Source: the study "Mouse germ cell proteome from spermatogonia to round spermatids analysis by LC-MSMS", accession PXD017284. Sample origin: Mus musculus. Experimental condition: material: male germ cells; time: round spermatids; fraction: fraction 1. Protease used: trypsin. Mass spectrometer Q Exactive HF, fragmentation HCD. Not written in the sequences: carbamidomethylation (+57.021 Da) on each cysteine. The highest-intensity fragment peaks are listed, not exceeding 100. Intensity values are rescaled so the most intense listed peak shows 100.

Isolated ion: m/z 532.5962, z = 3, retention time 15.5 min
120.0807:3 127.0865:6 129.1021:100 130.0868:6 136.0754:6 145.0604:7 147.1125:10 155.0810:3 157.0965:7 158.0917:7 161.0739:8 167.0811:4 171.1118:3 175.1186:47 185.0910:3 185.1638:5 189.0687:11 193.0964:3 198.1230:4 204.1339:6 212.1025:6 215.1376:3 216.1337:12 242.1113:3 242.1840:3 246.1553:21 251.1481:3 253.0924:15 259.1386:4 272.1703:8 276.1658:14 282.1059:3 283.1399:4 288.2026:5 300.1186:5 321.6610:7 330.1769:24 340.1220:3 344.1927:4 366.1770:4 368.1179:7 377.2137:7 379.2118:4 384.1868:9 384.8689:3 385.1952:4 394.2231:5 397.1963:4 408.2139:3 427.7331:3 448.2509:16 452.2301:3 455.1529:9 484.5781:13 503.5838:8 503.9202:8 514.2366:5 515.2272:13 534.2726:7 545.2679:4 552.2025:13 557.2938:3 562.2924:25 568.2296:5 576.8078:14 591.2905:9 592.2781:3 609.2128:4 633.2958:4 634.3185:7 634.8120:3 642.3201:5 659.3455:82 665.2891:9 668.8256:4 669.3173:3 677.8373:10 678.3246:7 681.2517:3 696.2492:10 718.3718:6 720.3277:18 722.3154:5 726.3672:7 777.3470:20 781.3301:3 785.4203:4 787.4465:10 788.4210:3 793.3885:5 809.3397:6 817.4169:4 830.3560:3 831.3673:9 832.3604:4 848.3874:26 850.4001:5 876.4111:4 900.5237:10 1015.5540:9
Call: SGPSDHDLKPNATTR
Estimated probability: 99%
Modified residues: none
Molecular formula: C65H106N22O25
Monoisotopic mass: 1594.7699 Da
Mass error: -2.0 ppm
Matched intensity: 47%
Backbone bonds with an ion: 14 of 14
Protein match: Phosphatidylinositol 3-kinase catalytic subunit type 3 (Pik3c3, Q6PF93)
Position in protein: 279-293
Taxon: Mus musculus
Peak annotations:
145.0604 b2
158.0917 y1-NH3
175.1186 y1
242.1113 b3
259.1386 y2-NH3
276.1658 y2
282.1059 PSD-H2O internal
283.1399 PNA internal
300.1186 PSD internal
321.6610 y6-NH3^2
330.1769 y6^2
340.1220 SDH internal
366.1770 HDL internal
368.1179 DHD internal
377.2137 y3
384.1868 PNAT internal
394.2231 y7^2
448.2509 y4
452.2301 y12^3
455.1529 SDHD internal
484.5781 y13^3
503.5838 y14^3
503.9202 y14^3 13C
545.2679 y5-NH3
552.2025 PSDHD internal
562.2924 y5
576.8078 y10^2
634.3185 y11^2
642.3201 y6-NH3
659.3455 y6
665.2891 PSDHDL internal
668.8256 y12-H2O^2
669.3173 y12-NH3^2
677.8373 y12^2
726.3672 y13^2
787.4465 y7
809.3397 b8
900.5237 y8
1015.5540 y9